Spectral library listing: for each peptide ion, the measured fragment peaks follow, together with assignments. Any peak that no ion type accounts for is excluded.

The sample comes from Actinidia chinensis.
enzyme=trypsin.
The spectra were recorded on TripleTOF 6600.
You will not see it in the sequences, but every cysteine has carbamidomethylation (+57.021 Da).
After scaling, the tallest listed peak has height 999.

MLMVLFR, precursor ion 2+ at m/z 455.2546
  217.140 = 445 <a2>
  245.130 = 394 <b2>
  435.273 = 139 <y3>
  534.338 = 195 <y4>
  665.383 = 999 <y5>
  778.466 = 361 <y6>
Confidence: confident, 98%

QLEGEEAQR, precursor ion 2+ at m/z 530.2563
  175.118 = 64 <y1>
  214.152 = 87 <a2>
  224.142 = 21 <b2-H2O>
  225.124 = 120 <b2-NH3>
  242.149 = 54 <b2>
  298.105 = 35 <internal EGE-H2O>
  303.180 = 35 <y2>
  316.113 = 35 <internal EGE>
  354.169 = 78 <b3-NH3>
  374.214 = 78 <y3>
  409.688 = 35 <y7^2>
  411.193 = 35 <b4-NH3>
  503.258 = 271 <y4>
  521.253 = 999 <precursor-H2O^2>
  540.235 = 57 <b5-NH3>
  632.305 = 85 <y5>
  671.314 = 28 <y6-H2O>
  689.318 = 333 <y6>
  739.332 = 14 <b7-H2O>
  740.311 = 14 <b7-NH3>
  800.349 = 64 <y7-H2O>
  818.365 = 362 <y7>
  931.451 = 85 <y8>
Confidence: confident, 99%

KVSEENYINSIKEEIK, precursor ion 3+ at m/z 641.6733
  129.101 = 71 <y1-H2O>
  147.114 = 48 <y1>
  228.168 = 30 <b2>
  260.195 = 48 <y2>
  387.187 = 12 <internal KEE>
  444.249 = 24 <b4>
  582.782 = 18 <b10^2>
  646.375 = 19 <y5>
  687.324 = 19 <b6>
  804.914 = 18 <y13^2>
  832.407 = 54 <b14^2>
  833.362 = 24 <b7-NH3>
  846.489 = 24 <y7>
  850.399 = 78 <b7>
  897.954 = 54 <y15^2>
  943.526 = 18 <y8-NH3>
  960.538 = 108 <y8>
  963.474 = 18 <b8>
  1073.606 = 24 <y9>
  1146.560 = 18 <b10-H2O>
  1350.744 = 12 <y11>
  1695.850 = 102 <y14>
  1923.008 = 999 <precursor>
Confidence: confident, 99%

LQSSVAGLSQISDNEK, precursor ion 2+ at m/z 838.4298
  147.113 = 22 <y1>
  198.086 = 22 <internal QS-H2O>
  216.096 = 32 <internal QS>
  225.121 = 86 <b2-NH3>
  242.152 = 329 <b2>
  311.171 = 43 <b3-H2O>
  329.180 = 130 <b3>
  341.217 = 43 <internal VAGL>
  390.196 = 86 <y3>
  398.203 = 98 <b4-H2O>
  416.219 = 43 <b4>
  487.287 = 76 <a5>
  497.269 = 187 <b5-H2O>
  505.223 = 57 <y4>
  515.275 = 108 <b5>
  568.305 = 162 <b6-H2O>
  586.322 = 89 <b6>
  592.254 = 345 <y5>
  626.317 = 54 <b7-NH3>
  705.341 = 173 <y6>
  717.866 = 43 <y14^2>
  738.420 = 76 <b8-H2O>
  756.432 = 119 <b8>
  781.885 = 43 <y15^2>
  816.367 = 43 <y7-NH3>
  829.430 = 65 <precursor-H2O^2>
  829.916 = 43 <precursor-NH3^2>
  833.395 = 120 <y7>
  903.399 = 32 <y8-NH3>
  920.432 = 645 <y8>
  953.496 = 22 <b10-H2O>
  1033.519 = 173 <y9>
  1066.585 = 43 <b11-H2O>
  1072.540 = 43 <y10-H2O>
  1084.608 = 76 <b11>
  1090.534 = 809 <y10>
  1153.625 = 25 <b12-H2O>
  1161.576 = 999 <y11>
  1260.644 = 236 <y12>
  1286.663 = 76 <b13>
  1347.661 = 229 <y13>
  1416.692 = 32 <y14-H2O>
  1434.707 = 719 <y14>
  1544.741 = 54 <y15-H2O>
Confidence: confident, 99%

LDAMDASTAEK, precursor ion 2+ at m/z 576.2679
  147.110 = 49 <y1>
  201.127 = 99 <a2>
  203.085 = 74 <internal AM>
  229.117 = 420 <b2>
  300.153 = 198 <b3>
  318.113 = 49 <internal DAM>
  535.270 = 173 <y5>
  567.260 = 99 <precursor-H2O^2>
  606.315 = 173 <y6>
  721.341 = 758 <y7>
  852.383 = 429 <y8>
  923.414 = 999 <y9>
  987.418 = 25 <b10-H2O>
  1020.424 = 49 <y10-H2O>
  1038.433 = 445 <y10>
Confidence: confident, 99%